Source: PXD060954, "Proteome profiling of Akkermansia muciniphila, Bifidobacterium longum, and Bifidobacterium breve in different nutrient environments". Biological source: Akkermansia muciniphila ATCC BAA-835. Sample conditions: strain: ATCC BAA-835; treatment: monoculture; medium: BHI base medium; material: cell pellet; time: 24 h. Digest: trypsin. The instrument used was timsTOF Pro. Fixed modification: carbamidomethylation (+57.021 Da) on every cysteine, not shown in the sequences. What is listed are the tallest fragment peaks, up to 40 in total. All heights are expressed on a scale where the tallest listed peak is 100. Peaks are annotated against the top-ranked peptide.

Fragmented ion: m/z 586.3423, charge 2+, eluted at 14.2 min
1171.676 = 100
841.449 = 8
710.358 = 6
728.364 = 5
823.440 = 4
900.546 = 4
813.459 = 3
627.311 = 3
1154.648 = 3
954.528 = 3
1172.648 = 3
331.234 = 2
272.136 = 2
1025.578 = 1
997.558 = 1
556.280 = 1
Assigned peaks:
y3+ 331.234
y9+ 900.546
b2+ 272.136
b5+ 556.280
b6+ 627.311
b7+ 728.364
b8+ 841.449
b9+ 954.528
b10+ 1025.578
y10-H2O+ 997.558
b7-H2O+ 710.358
b8-H2O+ 823.440
parent+ 1171.676
Possible sequences:
1. RN[Deamidated]GLNATLLAK	75%
2. RN[Deamidated]GLNATILAK	25%
These differ only by I and L, which have the same mass.
Neutral mass: 1170.670 Da